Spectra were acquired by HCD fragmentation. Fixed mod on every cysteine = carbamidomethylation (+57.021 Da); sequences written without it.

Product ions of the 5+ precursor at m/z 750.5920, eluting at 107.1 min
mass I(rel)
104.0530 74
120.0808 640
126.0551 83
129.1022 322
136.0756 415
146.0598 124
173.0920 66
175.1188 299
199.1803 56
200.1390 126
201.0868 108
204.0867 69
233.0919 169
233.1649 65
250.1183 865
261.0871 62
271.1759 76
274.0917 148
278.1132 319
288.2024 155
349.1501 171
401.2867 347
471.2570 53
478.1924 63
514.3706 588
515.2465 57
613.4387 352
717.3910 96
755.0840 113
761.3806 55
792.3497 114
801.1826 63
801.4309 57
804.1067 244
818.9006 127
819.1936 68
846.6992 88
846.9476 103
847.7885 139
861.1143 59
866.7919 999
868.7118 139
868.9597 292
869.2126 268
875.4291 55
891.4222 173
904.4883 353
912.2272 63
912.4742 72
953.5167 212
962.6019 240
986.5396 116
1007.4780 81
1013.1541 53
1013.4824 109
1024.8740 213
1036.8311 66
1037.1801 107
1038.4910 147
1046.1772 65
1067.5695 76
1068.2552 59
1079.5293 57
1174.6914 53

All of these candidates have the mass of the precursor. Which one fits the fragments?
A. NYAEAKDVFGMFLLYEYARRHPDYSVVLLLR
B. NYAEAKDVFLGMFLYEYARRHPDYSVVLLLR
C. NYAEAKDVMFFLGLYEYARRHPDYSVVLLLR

The answer is B. b and y ions matched: 23 for A, 25 for B and 21 for C.

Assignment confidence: 99%
Assignments: 104.0530 is imm M; 120.0808 is imm F; 136.0756 is imm Y; 173.0920 is int AE-CO; 175.1188 is y1; 200.1390 is int AK; 201.0868 is int AE; 250.1183 is a2; 261.0871 is b2-NH3; 271.1759 is y2-NH3; 278.1132 is b2; 288.2024 is y2; 349.1501 is b3; 401.2867 is y3; 478.1924 is b4; 514.3706 is y4; 613.4387 is y5; 717.3910 is y17 3+; 755.0840 is y18 3+; 792.3497 is b7; 804.1067 is y19 3+; 847.7885 is y20 3+; 866.7919 is y21 3+; 891.4222 is b8; 904.4883 is y22 3+; 953.5167 is y23 3+; 962.6019 is y8; 986.5396 is y24 3+; 1013.1541 is b25 3+; 1013.4824 is b25 3+ isotope; 1024.8740 is y25 3+; 1038.4910 is b9; 1046.1772 is b26 3+; 1067.5695 is y26 3+; 1174.6914 is y10